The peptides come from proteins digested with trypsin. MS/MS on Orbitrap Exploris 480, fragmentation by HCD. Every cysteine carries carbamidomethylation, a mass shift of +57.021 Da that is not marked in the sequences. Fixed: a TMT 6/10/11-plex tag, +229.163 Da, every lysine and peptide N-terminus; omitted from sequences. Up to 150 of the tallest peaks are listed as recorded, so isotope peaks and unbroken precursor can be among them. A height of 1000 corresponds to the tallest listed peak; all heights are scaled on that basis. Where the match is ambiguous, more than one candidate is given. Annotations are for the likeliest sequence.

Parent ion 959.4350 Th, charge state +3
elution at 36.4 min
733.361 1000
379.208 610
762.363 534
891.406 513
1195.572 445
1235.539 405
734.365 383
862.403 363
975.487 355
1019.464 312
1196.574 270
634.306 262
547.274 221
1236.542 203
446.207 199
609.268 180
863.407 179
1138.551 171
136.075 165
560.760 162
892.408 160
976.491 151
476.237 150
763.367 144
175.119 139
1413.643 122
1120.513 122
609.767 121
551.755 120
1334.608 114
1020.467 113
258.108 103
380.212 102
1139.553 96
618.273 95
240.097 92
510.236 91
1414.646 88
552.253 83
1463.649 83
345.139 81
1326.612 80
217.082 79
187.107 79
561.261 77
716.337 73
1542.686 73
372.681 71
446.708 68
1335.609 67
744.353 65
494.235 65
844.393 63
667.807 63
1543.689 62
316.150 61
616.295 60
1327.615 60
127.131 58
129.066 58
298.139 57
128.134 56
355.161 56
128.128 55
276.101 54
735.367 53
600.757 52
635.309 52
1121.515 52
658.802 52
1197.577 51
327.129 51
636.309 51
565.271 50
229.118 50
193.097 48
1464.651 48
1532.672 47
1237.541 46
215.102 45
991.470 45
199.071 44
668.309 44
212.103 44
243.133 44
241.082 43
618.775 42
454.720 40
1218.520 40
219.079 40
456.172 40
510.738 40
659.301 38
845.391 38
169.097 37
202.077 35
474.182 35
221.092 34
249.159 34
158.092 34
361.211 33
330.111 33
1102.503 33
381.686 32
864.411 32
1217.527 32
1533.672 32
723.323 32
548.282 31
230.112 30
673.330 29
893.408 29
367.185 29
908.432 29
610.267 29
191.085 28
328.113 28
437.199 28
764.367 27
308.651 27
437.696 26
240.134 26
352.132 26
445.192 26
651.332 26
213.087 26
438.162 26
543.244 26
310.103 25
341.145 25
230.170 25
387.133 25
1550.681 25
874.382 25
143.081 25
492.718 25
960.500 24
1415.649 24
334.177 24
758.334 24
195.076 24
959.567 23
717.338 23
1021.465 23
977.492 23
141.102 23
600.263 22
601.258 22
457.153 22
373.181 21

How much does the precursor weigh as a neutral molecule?
Using (m/z − 1.00728) × 3, the mass is 2875.283 Da.

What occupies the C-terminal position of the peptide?
Arginine, symbol R.

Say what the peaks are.
175.119 [y1 +R], 379.208 [y3 +GF], 494.235 [y4 +D], 565.271 [y5 +A], 733.361 [y7 +PA], 367.185 [y7 2+], 862.403 [y8 +E], 975.487 [y9 +L], 1138.551 [y10 +Y], 1195.572 [y11 +G], 1326.612 [y12 +M], 1413.643 [y13 +S], 1542.686 [y14 +E], 361.211 [b1 +M], 476.237 [b2 +D], 547.274 [b3 +A], 634.306 [b4 +S], 762.363 [b5 +Q], 891.406 [b6 +E], 1019.464 [b7 +Q], 1120.513 [b8 +T], 1235.539 [b9 +D], 1334.608 [b10 +V], 1463.649 [b11 +E], 1550.681 [b12 +S], 158.092 [y1-NH3], 716.337 [y7-NH3], 844.393 [y8-H2O], 616.295 [b4-H2O], 744.353 [b5-H2O], 874.382 [b6-NH3], 1102.503 [b8-H2O], 1217.527 [b9-H2O], 1218.520 [b9-NH3], 1532.672 [b12-H2O], 734.365 [a5], 863.407 [a6], 991.470 [a7], 141.102 [internal-PA-CO], 143.081 [internal-AA], 169.097 [internal-PA], 187.107 [internal-DV-CO], 191.085 [internal-SM-CO], 193.097 [internal-GY-CO], 199.071 [internal-TD-H2O], 212.103 [internal-QT-H2O], 215.102 [internal-DV], 217.082 [internal-TD], 219.079 [internal-SM], 221.092 [internal-GY], 229.118 [internal-VE], 230.112 [internal-QT], 240.097 [internal-QE-H2O], 240.134 [internal-PAA], 243.133 [internal-LE], 258.108 [internal-QE], 276.101 [internal-SMG], 298.139 [internal-EPA], 316.150 [internal-TDV], 327.129 [internal-SQE-H2O], 334.177 [internal-GYL], 345.139 [internal-SQE], 352.132 [internal-MGY], 355.161 [internal-PAAD], 445.192 [internal-TDVE], 474.182 [internal-EQTD], 136.075 [imm(Y)], 230.170 [whole tag], 127.131 [reporter ion], 128.128 [reporter ion], 128.134 [reporter ion], 380.212 [y3 isotope], 548.282 [b3 isotope], 635.309 [b4 isotope], 717.338 [y7-NH3 isotope], 735.367 [a5 isotope], 763.367 [b5 isotope], 764.367 [b5 2nd isotope], 845.391 [y8-H2O isotope], 864.411 [a6 isotope], 892.408 [b6 isotope], 893.408 [b6 2nd isotope], 976.491 [y9 isotope], 977.492 [y9 2nd isotope], 1020.467 [b7 isotope], 1021.465 [b7 2nd isotope], 1121.515 [b8 isotope], 1139.553 [y10 isotope], 1196.574 [y11 isotope], 1197.577 [y11 2nd isotope], 1236.542 [b9 isotope], 1237.541 [b9 2nd isotope], 1327.615 [y12 isotope], 1335.609 [b10 isotope], 1414.646 [y13 isotope], 1415.649 [y13 2nd isotope], 1464.651 [b11 isotope], 1533.672 [b12-H2O isotope], 1543.689 [y14 isotope]

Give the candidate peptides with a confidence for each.
MDASQEQTDVESMGYLEPAADGFR
ID confidence: 99%

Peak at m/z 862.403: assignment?
The m/z 862.403 peak is y8, meaning the last 8 residues (EPAADGFR), charge 1+.

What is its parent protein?
Catalase-peroxidase (katG, A0A411DK29, Chryseobacterium indologenes), residues 590 to 613 (not unique: other genes encoding it, 1).

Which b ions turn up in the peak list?
b1, b2, b3, b4, b5, b6, b7, b8, b9, b10, b11 and b12.

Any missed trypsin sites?
No.